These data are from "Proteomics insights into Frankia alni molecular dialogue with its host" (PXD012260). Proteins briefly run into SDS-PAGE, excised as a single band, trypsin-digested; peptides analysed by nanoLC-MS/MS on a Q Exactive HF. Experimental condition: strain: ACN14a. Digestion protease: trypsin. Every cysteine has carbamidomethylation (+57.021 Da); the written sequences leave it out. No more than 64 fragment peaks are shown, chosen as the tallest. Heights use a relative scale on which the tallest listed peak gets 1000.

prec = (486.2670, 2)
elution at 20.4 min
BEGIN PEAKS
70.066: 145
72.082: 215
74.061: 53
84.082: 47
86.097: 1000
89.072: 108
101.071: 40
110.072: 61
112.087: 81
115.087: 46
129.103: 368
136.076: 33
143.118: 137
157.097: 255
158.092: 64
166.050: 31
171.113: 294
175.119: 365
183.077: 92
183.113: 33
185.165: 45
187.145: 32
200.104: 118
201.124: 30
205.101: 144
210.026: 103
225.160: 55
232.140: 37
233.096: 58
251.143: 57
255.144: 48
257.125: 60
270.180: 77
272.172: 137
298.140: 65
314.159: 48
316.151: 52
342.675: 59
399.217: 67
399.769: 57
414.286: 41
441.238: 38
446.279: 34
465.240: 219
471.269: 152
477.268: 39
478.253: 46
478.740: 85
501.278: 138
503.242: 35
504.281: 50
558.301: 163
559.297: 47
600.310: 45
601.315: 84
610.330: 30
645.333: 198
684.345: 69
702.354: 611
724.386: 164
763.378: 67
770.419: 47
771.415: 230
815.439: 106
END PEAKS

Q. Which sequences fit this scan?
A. GVIGSGPTAGR
Estimated confidence: almost certain, 99%

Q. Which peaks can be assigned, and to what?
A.
- immonium L/I, 86.097
- y_8, 702.354
- a_2, 129.103
- y_1, 175.119
- internal IG, 171.113
- b_2, 157.097
- immonium V, 72.082
- y_7, 645.333
- y_6, 558.301
- immonium P, 70.066
- y_5, 501.278
- internal IG-CO, 143.118
- y_9, 815.439
- immonium R-NH3, 112.087
- b_3, 270.180
- y_8-H2O, 684.345
- y_9-H2O²⁺, 399.217
- y_1-NH3, 158.092
- y_8-H2O²⁺, 342.675
- y_5²⁺, 251.143
- immonium T, 74.061
- y_2, 232.140

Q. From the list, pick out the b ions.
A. b2 and b3.